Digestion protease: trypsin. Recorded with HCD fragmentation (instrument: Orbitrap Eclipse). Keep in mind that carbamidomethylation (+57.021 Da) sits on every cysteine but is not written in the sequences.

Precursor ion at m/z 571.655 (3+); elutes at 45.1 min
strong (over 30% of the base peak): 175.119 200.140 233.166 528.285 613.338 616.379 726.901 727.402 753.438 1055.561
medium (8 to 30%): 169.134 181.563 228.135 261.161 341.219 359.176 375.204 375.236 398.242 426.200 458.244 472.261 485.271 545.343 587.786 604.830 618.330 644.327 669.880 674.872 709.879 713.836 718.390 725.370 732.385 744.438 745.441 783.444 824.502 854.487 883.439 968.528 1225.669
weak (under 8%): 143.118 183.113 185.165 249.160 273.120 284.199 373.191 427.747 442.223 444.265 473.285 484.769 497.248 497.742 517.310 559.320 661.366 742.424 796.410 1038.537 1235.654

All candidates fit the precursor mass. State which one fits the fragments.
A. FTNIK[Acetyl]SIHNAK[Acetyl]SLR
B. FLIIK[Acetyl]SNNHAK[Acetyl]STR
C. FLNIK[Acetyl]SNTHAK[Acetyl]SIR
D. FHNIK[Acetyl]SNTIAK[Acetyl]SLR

C, FLNIK[Acetyl]SNTHAK[Acetyl]SIR. Totals of matched b and y ions: 5 for A, 4 for B, 18 for C and 7 for D.

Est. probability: 0.90
Annotated peaks:
immonium K(ac) 143.118
y1 175.119
internal-LN-CO 200.140
internal-LN 228.135
a2 233.166
b2 261.161
internal-IK[Acetyl] 284.199
internal-LNI 341.219
b3 375.204
y3 375.236
internal-NIK[Acetyl] 398.242
y7++ 427.747
y8++ 484.769
internal-NIK[Acetyl]S 485.271
y9++ 528.285
y4 545.343
y10-NH3++ 604.830
y10++ 613.338
y5 616.379
y11-NH3++ 661.366
y11++ 669.880
y12-NH3++ 718.390
y12++ 726.901
y12++ 13C 727.402
y6 753.438
y13++ 783.444
y7 854.487
y8 968.528
y9-NH3 1038.537
y9 1055.561
y10 1225.669